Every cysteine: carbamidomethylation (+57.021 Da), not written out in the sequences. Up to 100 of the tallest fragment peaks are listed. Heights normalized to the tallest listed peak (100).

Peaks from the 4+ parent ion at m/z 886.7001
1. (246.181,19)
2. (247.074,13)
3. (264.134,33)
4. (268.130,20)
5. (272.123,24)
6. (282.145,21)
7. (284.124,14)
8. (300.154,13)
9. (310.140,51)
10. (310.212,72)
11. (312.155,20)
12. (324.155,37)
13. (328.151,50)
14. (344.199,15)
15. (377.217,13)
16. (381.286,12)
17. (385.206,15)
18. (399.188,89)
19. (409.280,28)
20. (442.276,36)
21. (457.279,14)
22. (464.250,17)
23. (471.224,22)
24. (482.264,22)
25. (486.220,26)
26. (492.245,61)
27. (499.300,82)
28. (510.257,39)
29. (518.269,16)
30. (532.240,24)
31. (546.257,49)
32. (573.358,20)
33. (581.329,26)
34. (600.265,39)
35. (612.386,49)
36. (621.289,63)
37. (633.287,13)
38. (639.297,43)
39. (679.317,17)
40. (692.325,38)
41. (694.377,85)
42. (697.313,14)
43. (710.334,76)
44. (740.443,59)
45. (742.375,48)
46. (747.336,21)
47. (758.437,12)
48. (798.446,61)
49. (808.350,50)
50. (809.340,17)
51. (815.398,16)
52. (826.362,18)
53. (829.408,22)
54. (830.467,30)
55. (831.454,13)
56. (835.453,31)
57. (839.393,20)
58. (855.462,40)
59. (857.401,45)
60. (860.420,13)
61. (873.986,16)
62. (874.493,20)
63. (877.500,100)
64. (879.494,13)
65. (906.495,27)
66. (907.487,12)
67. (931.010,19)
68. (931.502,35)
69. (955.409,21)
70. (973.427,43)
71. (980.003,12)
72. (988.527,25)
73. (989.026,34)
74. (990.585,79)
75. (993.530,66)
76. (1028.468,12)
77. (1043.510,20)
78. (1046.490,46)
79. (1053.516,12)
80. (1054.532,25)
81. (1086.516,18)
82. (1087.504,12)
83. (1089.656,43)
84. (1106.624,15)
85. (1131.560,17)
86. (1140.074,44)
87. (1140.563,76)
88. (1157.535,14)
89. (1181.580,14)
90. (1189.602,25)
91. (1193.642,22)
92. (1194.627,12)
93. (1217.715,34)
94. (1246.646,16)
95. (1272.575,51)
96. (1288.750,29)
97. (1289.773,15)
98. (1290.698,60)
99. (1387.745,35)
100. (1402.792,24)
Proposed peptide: (pyro)-QLSPTEAFPVLVGDMDNSGSLNAQVIHQLGPGLR
Confidence: 90%
Formula: C155H247N43O50S; Calculated mass: 3542.7828 Da; Error: -3.2 ppm; Bond coverage: 23 of 33; Taxon: Homo sapiens; Observed mass: 3542.771 Da; Order not fixed by the main ion series: Q1-S3, P4-T5, P9-V10, G13-M15, G19-S20, P31-R34
Explained peaks:
877.500 y8
399.188 internal PTEA
499.300 y5
990.585 y9
710.334 b7
310.212 internal PVL
621.289 b6-18
492.245 b5-18
740.443 y7
310.140 internal PTE-18
328.151 internal PTE
612.386 y6
546.257 internal PTEAF
857.401 b8
1140.074 y22^2
639.297 b6
1089.656 y10
510.257 b5
692.325 b7-18
442.276 y4
989.026 y19^2 iso1
1217.715 y11
830.467 y16^2
1288.750 y12
409.280 internal PVLV
581.329 internal PVLVGD
988.527 y19^2
1189.602 y23^2
1402.792 y13
272.123 internal VGD
482.264 y5-17
829.408 a8
312.155 b3
874.493 y17^2 iso1
839.393 b8-18
931.010 y18^2
1131.560 y22-17^2
873.986 y17^2
344.199 internal FPV
385.206 internal LVGD
457.279 internal FPVL
758.437 y14^2
980.003 y19-17^2
1053.516 b10

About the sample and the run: This one is from Homo sapiens. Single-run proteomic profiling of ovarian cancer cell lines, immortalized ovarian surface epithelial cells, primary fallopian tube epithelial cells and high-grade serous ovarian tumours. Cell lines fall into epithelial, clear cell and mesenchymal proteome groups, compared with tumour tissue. Experimental condition: material: cell line; strain: JHOS4. The peptides come from proteins digested with trypsin. The data were collected using HCD fragmentation.